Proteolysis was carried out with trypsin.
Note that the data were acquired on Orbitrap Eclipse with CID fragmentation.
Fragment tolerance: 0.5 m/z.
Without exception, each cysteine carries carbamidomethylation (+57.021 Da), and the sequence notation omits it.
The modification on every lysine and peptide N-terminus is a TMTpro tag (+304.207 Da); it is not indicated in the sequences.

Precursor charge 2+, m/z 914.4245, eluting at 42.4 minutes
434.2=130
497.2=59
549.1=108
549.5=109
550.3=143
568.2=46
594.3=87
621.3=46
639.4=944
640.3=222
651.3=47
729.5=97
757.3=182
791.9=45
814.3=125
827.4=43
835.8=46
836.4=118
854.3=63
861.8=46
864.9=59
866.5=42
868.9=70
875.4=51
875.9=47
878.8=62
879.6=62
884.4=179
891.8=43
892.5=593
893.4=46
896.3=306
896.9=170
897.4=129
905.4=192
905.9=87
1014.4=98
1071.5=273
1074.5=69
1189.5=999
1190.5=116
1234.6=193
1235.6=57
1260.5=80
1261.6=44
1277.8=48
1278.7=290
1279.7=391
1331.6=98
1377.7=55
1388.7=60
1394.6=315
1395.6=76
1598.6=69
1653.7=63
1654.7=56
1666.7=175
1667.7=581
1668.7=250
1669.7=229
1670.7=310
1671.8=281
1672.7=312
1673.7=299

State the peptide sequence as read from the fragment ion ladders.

Neutral precursor mass: 1826.834 Da, from m/z 914.4245 at charge 2+.

From the C-terminus, the y series, with water plus one proton (19.018) as its origin:
y ion 497.2: +478.2 = a gap that this step does not resolve
y ion 568.2: +71.0 = A
y ion 639.4: +71.2 = A
y ion 1014.4: +375.0 = a gap that this step does not resolve
y ion 1071.5: +57.1 = G
y ion 1234.6: +163.1 = Y
y ion 1394.6: +160.0 = C(+57.02)
Final y -> MH+: 433.2 = E with the terminal +304.21

From a start of one proton (1.007), the b ions read from the N-terminal end:
b1 434.2: +433.2 = E with the terminal +304.21
b2 594.3: +160.1 = C(+57.02)
b3 757.3: +163.0 = Y
b4 814.3: +57.0 = G
b6 1074.5: +260.2 = a mass that would fit E + M, or F + L/I, or L/I + M(+15.99), or P + Y
b7 1189.5: +115.0 = D
b8 1260.5: +71.0 = A
b9 1331.6: +71.1 = A
b10 1388.7: +57.1 = G
b ion 1653.7: +265.0 = a mass that would fit H + Q
Last b -> MH+ - H2O (whole peptide): 156.1 = R

These singly charged ions give only part of the sequence: ECYG(260.2 Da)DAAG(265.0 Da)R.

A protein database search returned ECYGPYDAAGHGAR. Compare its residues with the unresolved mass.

260.2 Da is PY, whose residues add up to 260.116.
265.0 Da is HGA, whose residues add up to 265.117.
The peptide's calculated mass is 1826.833 Da.

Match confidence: 0.99
Fragment ions:
497.2  y5+
568.2  y6+
639.4  y7+
1014.4  y10+
1071.5  y11+
1234.6  y12+
1394.6  y13+
434.2  b1+
594.3  b2+
757.3  b3+
814.3  b4+
1074.5  b6+
1189.5  b7+
1260.5  b8+
1331.6  b9+
1388.7  b10+
791.9  b12++
1653.7  b13+
827.4  b13++
550.3  y6-H2O+
621.3  y7-H2O+
1377.7  y13-NH3+
905.4  parent-H2O++
640.3  y7+ M+1
1190.5  b7+ M+1
1235.6  y12+ M+1
1261.6  b8+ M+1
1395.6  y13+ M+1
1654.7  b13+ M+1